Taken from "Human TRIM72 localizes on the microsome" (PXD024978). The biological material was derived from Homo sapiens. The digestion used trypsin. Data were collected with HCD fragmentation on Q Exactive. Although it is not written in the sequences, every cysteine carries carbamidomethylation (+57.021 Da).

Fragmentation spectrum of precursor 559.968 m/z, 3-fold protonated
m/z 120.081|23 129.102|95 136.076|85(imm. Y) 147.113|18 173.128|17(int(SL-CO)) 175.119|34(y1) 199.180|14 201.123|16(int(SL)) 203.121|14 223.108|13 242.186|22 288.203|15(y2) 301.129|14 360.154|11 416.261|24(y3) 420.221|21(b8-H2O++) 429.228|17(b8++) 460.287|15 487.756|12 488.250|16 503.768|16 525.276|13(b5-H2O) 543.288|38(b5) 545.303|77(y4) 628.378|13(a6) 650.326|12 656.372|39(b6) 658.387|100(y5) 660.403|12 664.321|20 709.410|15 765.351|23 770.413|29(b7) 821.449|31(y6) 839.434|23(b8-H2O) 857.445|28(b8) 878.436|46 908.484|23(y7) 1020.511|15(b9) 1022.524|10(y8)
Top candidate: RELGSLNSYLEQLR 99%
Modifications: none | Elemental formula: C72H120N22O24 | Calculated monoisotopic mass: 1676.8846 Da | Intensity explained: 62% | Backbone bonds with an ion: 9 of 13 | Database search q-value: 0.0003 | Taxon: Homo sapiens | Observed mass: 1676.882 Da | Residues the ladder does not order: R1-S5